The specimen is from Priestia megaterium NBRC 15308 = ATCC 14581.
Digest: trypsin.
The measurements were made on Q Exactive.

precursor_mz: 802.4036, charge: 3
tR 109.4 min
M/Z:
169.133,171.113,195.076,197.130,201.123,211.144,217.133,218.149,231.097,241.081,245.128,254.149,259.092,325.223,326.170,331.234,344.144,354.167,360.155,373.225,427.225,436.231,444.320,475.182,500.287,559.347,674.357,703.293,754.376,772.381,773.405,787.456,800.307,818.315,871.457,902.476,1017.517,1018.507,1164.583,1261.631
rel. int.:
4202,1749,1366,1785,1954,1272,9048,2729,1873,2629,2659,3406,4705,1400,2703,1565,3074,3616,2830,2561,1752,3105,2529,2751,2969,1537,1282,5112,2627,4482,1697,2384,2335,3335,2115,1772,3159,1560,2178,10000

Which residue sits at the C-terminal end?
Lysine, written K.

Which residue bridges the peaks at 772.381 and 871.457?
For a gap of 99.076, the match is valine (V), with residue mass 99.068.

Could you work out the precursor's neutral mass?
2404.189 Da [(m/z − 1.00728) × 3].

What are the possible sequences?
EEIFGPVVAAMPFDDLDDLIAK
Probability correct: 99%

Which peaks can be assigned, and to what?
| m/z | ion |
|---|---|
| 169.13 | int PV-CO |
| 171.11 | int VA |
| 197.13 | int PV |
| 201.12 | y2-NH3 |
| 217.13 | int PF-CO |
| 218.15 | y2 |
| 231.10 | a2 |
| 241.08 | b2-H2O |
| 245.13 | int PF |
| 254.15 | int GPV |
| 259.09 | b2 |
| 331.23 | y3 |
| 344.14 | int DDL |
| 354.17 | b3-H2O |
| 360.16 | int PFD |
| 444.32 | y4 |
| 475.18 | int PFDD |
| 559.35 | y5 |
| 703.29 | int PFDDLD |
| 754.38 | b7-H2O |
| 772.38 | b7 |
| 787.46 | y7 |
| 871.46 | b8 |
| 902.48 | y8 |
| 1017.52 | y9 |
| 1164.58 | y10 |
| 1261.63 | y11 |

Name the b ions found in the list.
b2, b7 and b8.

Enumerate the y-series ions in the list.
y2, y3, y4, y5, y7, y8, y9, y10 and y11.

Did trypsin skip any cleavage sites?
No, none.